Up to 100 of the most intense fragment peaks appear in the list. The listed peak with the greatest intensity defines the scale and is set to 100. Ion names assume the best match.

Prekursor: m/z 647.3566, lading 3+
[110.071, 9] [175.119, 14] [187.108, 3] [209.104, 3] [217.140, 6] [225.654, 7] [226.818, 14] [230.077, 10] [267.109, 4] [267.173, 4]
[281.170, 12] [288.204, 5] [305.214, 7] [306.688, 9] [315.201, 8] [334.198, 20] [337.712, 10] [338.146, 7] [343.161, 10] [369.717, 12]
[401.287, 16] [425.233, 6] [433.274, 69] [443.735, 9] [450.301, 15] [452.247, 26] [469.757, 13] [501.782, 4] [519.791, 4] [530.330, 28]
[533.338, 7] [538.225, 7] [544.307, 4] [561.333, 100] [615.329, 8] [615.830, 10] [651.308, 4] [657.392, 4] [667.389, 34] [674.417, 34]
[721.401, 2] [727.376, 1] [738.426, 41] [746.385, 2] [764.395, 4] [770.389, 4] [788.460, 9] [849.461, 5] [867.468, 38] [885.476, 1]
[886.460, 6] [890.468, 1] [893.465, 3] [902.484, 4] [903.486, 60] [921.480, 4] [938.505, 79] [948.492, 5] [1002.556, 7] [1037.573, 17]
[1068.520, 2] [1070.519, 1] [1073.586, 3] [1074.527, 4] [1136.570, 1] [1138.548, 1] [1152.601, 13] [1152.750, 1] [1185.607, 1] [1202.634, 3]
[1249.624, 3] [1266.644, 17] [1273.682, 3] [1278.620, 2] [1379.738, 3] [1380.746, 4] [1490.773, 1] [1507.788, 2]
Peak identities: 110.071: H immonium; 175.119: y1; 209.104: internal AH; 230.077: internal ND; 267.109: internal HE; 288.204: y2; 305.214: intact tag; 334.198: y5^2; 338.146: internal EAH; 343.161: internal LND; 369.717: y6^2; 401.287: y3; 425.233: y7-18^2; 433.274: b1; 469.757: y8^2; 530.330: y4; 533.338: a2; 544.307: b2-17; 561.333: b2; 657.392: b3-17; 667.389: y5; 674.417: b3; 721.401: y6-17; 738.426: y6; 770.389: b11^2; 788.460: b4; 849.461: y7-18; 867.468: y7; 885.476: b5-18; 886.460: b5-17; 903.486: b5; 921.480: y8-17; 938.505: y8; 1002.556: b6; 1037.573: y9; 1073.586: b7; 1152.601: y10; 1185.607: b8-17; 1202.634: b8; 1249.624: y11-17; 1266.644: y11; 1273.682: b9; 1379.738: y12; 1380.746: y12 13C; 1490.773: y13-17; 1507.788: y13
Best candidate: (tmtpro)-QQLNDVAEAHELLR
Est. probability: 0.99
PTMs: a TMTpro tag on the N-terminus | Molecular formula: C77[13C]7H139N23[15N]2O27 | Monoisotopic mass: 1939.0448 Da | Error: +1.6 ppm | Intensity explained: 79% | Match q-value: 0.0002 | Observed mass: 1939.048 Da

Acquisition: The sample was digested using trypsin. Mass spectrometer: Orbitrap Fusion Lumos.